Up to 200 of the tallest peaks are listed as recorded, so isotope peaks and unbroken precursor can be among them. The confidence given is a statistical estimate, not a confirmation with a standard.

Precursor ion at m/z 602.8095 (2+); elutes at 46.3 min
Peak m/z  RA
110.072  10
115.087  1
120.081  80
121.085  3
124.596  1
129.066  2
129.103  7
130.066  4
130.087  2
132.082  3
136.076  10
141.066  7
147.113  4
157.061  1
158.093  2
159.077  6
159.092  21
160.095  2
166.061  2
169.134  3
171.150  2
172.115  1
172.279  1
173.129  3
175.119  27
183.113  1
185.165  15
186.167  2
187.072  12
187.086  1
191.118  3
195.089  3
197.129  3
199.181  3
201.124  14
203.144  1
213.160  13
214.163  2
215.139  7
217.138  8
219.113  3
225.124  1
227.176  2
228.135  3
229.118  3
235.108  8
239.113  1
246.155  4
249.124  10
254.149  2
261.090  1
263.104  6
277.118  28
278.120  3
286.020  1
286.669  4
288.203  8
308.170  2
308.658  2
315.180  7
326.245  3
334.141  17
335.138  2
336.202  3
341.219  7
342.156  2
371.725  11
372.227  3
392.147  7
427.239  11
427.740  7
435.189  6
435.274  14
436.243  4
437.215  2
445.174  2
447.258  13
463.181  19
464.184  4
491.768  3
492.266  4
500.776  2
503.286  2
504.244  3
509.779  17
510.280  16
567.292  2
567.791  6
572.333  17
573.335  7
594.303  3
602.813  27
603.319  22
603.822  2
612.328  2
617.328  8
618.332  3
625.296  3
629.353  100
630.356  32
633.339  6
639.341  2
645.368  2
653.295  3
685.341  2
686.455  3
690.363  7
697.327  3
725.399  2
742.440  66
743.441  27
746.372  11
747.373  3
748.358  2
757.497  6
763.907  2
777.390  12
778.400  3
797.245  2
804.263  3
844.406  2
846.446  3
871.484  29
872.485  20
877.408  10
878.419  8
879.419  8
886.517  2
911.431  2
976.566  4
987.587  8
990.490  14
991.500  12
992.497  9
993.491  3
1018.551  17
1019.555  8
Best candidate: ADFEIGHFLR
Match confidence: secure, 99%
Chemical formula: C56H81N15O15 | Intensity explained: 65% | Backbone bonds with an ion: 9 of 9 | Organism: Homo sapiens | Observed mass: 1203.604 Da | Residues whose order the peaks leave open: none
Explained peaks:
629.353,y5
120.081,immonium F
742.440,y6
630.356,y5 M+1
871.484,y7
277.118,FE internal
743.441,y6 M+1
602.813,precursor(2+)
175.119,y1
603.319,precursor(2+) M+1
872.485,y7 M+1
463.181,b4
334.141,b3
1018.551,y8
572.333,y4
509.779,y8(2+)
510.280,y8(2+) M+1
435.274,y3
187.072,b2
427.239,y7-H2O(2+)
371.725,y6(2+)
249.124,FE-CO internal
110.072,immonium H
1019.555,y8 M+1
235.108,DF-CO internal
288.203,y2
573.335,y4 M+1
315.180,y5(2+)
427.740,y7-H2O(2+) M+1
392.147,DFE internal
435.189,a4
159.077,a2
263.104,DF internal
436.243,y7(2+)
464.184,b4 M+1
372.227,y6(2+) M+1
278.120,FE internal M+1
121.085,immonium F M+1
195.089,GH internal
594.303,precursor-NH3(2+)
567.292,y9(2+)
603.822,precursor(2+) M+2
445.174,b4-H2O
500.776,y8-H2O(2+)
612.328,y5-NH3
437.215,EIGH internal
158.093,y1-NH3
342.156,GHF internal

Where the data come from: The sample was obtained from Homo sapiens. Spectra were acquired by HCD fragmentation.